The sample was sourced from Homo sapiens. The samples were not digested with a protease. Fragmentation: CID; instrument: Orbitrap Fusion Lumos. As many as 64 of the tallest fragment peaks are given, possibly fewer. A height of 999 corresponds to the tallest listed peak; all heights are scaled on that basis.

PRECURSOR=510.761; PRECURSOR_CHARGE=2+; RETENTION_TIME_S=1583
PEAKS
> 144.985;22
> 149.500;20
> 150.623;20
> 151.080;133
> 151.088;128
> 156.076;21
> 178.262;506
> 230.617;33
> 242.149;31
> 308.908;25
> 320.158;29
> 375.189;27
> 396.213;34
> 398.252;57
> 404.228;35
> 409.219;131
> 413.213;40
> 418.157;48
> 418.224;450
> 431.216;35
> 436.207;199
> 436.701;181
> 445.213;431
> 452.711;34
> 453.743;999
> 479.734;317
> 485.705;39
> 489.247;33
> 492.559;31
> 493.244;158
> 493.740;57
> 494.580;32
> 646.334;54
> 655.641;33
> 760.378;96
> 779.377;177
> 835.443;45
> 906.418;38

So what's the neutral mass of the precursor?
The m/z less the proton mass (1.00728), all multiplied by 2, is 1019.507 Da.

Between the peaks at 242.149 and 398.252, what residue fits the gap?
It works out to 156.103, which fits arginine (R) (residue mass 156.101).

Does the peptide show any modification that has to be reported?
Yes, the peptide has oxidation on M5.

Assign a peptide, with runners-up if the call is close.
LQRTM[Oxidation]NEI - 0.99

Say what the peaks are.
242.149: b2, 375.189: y3, 398.252: b3, 436.207: b7-H2O²⁺, 436.701: b7-NH3²⁺, 445.213: b7²⁺, 646.334: b5, 760.378: b6, 779.377: y6

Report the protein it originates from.
Clustered mitochondria protein homolog (CLUH, O75153), residues 1204 to 1211.

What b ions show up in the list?
b2, b3, b5, b6 and b7.

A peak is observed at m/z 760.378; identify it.
The peak at m/z 760.378 is b6: the first 6 residues (LQRTMN), charge 1+.